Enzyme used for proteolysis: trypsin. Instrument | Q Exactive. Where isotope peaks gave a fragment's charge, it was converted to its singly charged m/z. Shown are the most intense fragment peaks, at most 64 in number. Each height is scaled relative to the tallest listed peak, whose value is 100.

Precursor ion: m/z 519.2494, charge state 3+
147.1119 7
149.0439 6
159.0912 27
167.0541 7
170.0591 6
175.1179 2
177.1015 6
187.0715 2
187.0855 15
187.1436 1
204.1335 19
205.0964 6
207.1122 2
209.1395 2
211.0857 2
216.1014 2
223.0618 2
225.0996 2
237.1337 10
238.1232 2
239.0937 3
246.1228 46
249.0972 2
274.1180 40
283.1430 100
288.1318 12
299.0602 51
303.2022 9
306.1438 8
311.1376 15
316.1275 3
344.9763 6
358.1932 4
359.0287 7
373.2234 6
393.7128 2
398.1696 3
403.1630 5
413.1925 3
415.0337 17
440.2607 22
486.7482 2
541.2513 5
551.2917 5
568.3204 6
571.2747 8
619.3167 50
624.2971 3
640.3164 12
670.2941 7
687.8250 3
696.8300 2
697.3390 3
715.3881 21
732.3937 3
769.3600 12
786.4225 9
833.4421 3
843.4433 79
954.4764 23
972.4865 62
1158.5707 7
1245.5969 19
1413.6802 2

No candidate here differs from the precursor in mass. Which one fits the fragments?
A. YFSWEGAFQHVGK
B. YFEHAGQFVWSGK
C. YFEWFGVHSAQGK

Option A, YFSWEGAFQHVGK. Counting the matched b and y ions gives 17 for A, 5 for B and 5 for C.

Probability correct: 99%
Peak assignments: 283.1430 a2 | 843.4433 y8 | 972.4865 y9 | 246.1228 int SW-CO | 274.1180 int SW | 159.0912 imm(W) | 954.4764 y9-H2O | 440.2607 y4 | 715.3881 y6 | 204.1335 y2 | 1245.5969 y11 | 311.1376 b2 | 288.1318 int WE-CO | 237.1337 int HV | 303.2022 y3 | 786.4225 y7 | 571.2747 y10-NH3++ | 1158.5707 y10 | 147.1119 y1 | 568.3204 y5 | 403.1630 int SWE | 551.2917 y5-NH3 | 358.1932 y6++ | 398.1696 b3 | 687.8250 y12-H2O++ | 316.1275 int WE | 413.1925 int FQH | 393.7128 y7++ | 486.7482 y9++ | 696.8300 y12++ | 209.1395 int HV-CO | 187.0715 int EG